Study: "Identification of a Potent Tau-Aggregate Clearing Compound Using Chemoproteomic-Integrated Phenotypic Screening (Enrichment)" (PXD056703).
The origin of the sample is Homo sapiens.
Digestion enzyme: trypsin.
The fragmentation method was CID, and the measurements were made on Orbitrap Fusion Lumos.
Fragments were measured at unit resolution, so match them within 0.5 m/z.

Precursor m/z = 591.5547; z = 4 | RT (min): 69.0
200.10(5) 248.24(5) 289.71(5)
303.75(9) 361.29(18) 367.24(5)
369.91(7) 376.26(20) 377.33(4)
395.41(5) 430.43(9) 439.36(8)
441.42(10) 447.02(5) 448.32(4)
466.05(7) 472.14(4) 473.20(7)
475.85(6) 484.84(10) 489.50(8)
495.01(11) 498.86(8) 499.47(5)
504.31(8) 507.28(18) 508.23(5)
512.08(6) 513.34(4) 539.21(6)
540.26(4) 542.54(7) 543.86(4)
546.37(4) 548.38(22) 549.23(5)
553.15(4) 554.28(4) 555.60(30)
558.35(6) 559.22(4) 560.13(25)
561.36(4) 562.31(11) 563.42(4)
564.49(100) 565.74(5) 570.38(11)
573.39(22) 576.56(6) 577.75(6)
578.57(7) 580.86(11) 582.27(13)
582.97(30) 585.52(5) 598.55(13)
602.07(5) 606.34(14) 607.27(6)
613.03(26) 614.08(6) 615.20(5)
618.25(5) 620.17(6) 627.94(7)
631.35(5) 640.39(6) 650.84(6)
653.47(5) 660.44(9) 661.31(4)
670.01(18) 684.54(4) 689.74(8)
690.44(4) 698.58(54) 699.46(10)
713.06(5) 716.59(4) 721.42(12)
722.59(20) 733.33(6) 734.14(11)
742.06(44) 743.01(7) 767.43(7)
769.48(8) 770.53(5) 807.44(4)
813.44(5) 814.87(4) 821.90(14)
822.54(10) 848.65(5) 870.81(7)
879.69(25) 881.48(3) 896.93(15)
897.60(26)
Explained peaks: 303.75 = b5++ | 361.29 = b6++ or b3-H2O | 376.26 = y1 | 377.33 = y1 iso1 | 484.84 = b8++ | 489.50 = y2 | 498.86 = y6++ | 504.31 = b9-H2O++ | 507.28 = b4 | 508.23 = b4 iso1 | 555.60 = y7++ | 570.38 = b10++ | 606.34 = b5 | 607.27 = b5 iso1 | 613.03 = y8++ | 670.01 = y9++ | 698.58 = y10++ | 721.42 = b6 | 742.06 = y11++ | 821.90 = y12++ | 879.69 = y13++ | 881.48 = b7
Best match: HIQQVDC[Carbamidomethyl]SGNDLEQLHIK[TMT6plex]
Probability correct: 99%
Alternative assignments: none
Mods: carbamidomethylation on C7 and a TMT 6/10/11-plex tag on K18
Calculated monoisotopic mass: 2362.1902 Da
Precursor mass error: -0.2 ppm
Explained intensity: 35%
Bonds covered: 11 of 17
Protein match: Nuclear pore complex protein Nup98-Nup96 (NUP98, P52948)
Residues: 1705-1722
Neutral mass: 2362.190 Da
Order not fixed by the main ion series: H1-Q4, E13-H16